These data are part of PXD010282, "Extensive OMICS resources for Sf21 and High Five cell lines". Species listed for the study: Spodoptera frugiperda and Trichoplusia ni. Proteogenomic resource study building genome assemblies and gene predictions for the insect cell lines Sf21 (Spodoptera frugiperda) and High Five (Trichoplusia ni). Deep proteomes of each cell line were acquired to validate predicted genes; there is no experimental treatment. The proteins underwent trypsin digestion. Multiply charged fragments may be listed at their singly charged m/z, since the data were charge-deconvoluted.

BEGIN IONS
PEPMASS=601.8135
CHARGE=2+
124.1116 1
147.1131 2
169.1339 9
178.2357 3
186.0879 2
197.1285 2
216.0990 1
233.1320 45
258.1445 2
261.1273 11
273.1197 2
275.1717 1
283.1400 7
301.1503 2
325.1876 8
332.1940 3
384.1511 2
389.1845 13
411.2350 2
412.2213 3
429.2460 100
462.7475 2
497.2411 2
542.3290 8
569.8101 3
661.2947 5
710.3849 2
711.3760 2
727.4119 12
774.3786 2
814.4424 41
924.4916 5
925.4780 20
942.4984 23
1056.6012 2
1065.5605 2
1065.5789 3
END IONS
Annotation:
  147.1131 y1
  186.0879 internal GQ
  197.1285 b2-CH4SO
  216.0990 internal QS
  233.1320 a2
  258.1445 y2-NH3
  261.1273 b2
  273.1197 internal QSG
  275.1717 y2
  283.1400 internal PGQ
  325.1876 b3-CH4SO
  332.1940 y3
  389.1845 b3
  411.2350 y4-H2O
  412.2213 y4-NH3
  429.2460 y4
  462.7475 y9-H2O^2
  542.3290 y5
  661.2947 b6
  710.3849 y7-NH3
  727.4119 y7
  774.3786 b7
  814.4424 y8
  924.4916 y9-H2O
  925.4780 y9-NH3
  942.4984 y9
Call: M[Oxidation]LQSGQIPGQK
Chance of being right: 0.99
Could also be: none
Modified residues: oxidation on M1 | Calculated mass: 1201.6125 Da | Precursor mass error: -0.1 ppm | Share of listed intensity explained: 91% | Bonds covered: 8 of 10 | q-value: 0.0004 | Order taken from the database: M1-L2, G5-Q6